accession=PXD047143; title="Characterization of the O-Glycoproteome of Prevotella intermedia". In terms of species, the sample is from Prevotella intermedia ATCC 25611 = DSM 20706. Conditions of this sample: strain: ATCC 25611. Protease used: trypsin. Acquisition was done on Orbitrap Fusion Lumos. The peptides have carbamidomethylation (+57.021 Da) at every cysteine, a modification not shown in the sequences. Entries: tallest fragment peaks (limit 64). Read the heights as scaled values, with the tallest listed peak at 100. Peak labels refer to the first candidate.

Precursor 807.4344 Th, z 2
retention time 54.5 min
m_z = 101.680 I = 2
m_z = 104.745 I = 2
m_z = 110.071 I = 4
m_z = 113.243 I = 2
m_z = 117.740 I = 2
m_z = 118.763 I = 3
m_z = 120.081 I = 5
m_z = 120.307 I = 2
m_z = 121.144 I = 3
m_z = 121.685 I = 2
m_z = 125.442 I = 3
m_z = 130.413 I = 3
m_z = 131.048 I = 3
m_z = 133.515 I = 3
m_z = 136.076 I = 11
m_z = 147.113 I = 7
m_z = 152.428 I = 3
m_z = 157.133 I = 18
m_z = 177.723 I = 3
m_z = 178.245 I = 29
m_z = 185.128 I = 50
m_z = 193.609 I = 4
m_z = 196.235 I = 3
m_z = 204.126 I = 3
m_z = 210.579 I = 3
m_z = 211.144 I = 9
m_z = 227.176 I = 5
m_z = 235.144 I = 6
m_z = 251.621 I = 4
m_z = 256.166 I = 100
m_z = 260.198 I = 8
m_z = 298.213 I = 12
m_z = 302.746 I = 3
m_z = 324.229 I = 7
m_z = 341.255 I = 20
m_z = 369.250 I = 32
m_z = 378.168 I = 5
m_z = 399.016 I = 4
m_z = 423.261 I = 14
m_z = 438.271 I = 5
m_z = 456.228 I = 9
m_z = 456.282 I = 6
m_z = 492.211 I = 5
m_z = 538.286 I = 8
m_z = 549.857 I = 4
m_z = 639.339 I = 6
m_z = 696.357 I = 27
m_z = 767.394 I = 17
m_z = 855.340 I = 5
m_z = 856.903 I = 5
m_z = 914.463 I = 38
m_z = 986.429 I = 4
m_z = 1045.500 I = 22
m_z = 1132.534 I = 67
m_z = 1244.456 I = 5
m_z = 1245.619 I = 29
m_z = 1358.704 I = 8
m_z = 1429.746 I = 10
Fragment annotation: y1 +K (147.113), y2 +I (260.198), y3 +Y (423.261), y4 +D (538.286), y5 +T (639.339), y6 +G (696.357), y7 +A (767.394), y8 +F (914.463), y9 +M (1045.500), y10 +S (1132.534), y11 +L (1245.619), y12 +L (1358.704), y13 +A (1429.746), b2 +IA (185.128), b3 +A (256.166), b4 +L (369.250), a2 (157.133), a4 (341.255), internal LL (227.176), internal ALL (298.213), imm F (120.081), imm Y (136.076)
Match: IAALLSMFAGTDYIK - very high, 99%
Modifications: none
Formula: C75H120N16O21S
Monoisotopic mass: 1612.8535 Da
Precursor error: +0.5 ppm
Intensity explained: 75%
Backbone bonds with an ion: 13 of 14
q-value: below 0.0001
Neutral mass: 1612.854 Da
Order not fixed by the main ion series: I1-A2